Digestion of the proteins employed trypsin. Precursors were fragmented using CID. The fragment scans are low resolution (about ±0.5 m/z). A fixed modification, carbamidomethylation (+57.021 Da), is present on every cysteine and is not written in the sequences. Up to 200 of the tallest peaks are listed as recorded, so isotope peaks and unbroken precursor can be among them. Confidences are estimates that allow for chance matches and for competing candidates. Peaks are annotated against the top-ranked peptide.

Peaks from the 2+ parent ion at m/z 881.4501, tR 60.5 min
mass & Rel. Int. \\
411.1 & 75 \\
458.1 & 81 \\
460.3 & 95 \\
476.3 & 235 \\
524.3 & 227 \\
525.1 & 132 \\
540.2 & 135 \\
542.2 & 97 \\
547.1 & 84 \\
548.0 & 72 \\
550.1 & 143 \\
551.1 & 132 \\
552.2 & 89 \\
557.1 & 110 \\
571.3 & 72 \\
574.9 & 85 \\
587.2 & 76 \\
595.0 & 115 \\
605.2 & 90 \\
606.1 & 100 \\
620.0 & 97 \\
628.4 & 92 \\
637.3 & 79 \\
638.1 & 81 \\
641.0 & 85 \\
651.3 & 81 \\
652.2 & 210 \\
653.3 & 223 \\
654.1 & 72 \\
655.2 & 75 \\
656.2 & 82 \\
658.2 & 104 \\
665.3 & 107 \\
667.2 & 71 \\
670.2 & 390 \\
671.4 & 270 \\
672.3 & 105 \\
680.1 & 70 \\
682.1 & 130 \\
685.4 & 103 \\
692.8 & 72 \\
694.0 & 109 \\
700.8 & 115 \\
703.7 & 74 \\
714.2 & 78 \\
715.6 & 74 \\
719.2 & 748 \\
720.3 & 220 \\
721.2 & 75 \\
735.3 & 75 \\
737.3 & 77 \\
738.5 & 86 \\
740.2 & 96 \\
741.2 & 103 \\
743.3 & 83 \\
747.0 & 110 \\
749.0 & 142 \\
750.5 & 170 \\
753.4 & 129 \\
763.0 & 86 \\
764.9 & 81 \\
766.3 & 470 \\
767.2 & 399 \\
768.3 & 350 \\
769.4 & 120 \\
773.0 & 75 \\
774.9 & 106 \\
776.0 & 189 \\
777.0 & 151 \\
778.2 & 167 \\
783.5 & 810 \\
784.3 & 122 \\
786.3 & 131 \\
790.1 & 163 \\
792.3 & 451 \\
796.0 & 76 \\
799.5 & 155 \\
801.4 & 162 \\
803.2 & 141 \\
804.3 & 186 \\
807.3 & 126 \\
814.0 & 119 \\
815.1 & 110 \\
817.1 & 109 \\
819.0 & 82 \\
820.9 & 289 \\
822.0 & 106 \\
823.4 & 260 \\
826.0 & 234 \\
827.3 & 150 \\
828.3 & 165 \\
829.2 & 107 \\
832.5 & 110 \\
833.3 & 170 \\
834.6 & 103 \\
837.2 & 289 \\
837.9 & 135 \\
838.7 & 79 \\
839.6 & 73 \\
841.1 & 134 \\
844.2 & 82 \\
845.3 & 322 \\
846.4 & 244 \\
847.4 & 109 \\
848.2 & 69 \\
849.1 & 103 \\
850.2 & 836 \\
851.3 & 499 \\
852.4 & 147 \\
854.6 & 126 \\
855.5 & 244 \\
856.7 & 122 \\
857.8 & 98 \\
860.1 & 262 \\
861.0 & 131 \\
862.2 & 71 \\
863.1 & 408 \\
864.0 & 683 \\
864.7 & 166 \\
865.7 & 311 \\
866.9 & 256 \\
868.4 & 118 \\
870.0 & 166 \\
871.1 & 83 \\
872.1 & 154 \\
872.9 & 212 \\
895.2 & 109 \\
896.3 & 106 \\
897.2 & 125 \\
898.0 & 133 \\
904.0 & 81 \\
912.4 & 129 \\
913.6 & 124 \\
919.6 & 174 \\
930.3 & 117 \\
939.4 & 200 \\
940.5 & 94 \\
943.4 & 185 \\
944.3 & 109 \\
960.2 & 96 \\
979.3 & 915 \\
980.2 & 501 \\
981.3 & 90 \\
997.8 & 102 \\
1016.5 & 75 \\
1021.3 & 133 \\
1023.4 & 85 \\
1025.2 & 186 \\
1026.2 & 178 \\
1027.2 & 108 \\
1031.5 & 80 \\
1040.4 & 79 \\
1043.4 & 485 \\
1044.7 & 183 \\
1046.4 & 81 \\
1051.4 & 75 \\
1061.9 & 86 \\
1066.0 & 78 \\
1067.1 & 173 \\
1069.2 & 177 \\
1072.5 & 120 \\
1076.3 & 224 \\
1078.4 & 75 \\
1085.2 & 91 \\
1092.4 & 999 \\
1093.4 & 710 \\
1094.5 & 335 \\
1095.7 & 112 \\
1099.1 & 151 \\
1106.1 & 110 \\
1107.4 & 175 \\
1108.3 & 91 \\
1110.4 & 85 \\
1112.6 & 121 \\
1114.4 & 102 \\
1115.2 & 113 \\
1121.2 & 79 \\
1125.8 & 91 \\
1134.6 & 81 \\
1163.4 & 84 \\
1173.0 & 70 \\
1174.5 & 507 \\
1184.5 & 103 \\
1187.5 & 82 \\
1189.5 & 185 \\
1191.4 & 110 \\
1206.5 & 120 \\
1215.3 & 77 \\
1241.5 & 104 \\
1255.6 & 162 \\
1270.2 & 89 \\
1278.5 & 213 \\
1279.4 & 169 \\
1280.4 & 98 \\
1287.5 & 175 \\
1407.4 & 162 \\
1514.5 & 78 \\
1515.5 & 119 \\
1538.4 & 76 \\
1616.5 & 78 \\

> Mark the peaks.
605.2: y5
719.2: y6 +N
850.2: y7 +M
979.3: y8 +E
1092.4: y9 +L
1191.4: y10 +V
1278.5: y11 +S
703.7: y12 2+ +Q
571.3: b5
670.2: b6 +V
783.5: b7 +L
912.4: b8 +E
1043.4: b9 +M
1514.5: b13
458.1: y4-H2O
652.2: b6-H2O
653.3: b6-NH3
766.3: b7-NH3
654.1: b6-NH3 iso1
720.3: y6 iso1
784.3: b7 iso1
851.3: y7 iso1
980.2: y8 iso1
1093.4: y9 iso1
1279.4: y11 iso1

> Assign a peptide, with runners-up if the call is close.
ILEQSVLEMNEDLTK, probability 99%

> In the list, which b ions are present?
b5, b6, b7, b8, b9 and b13.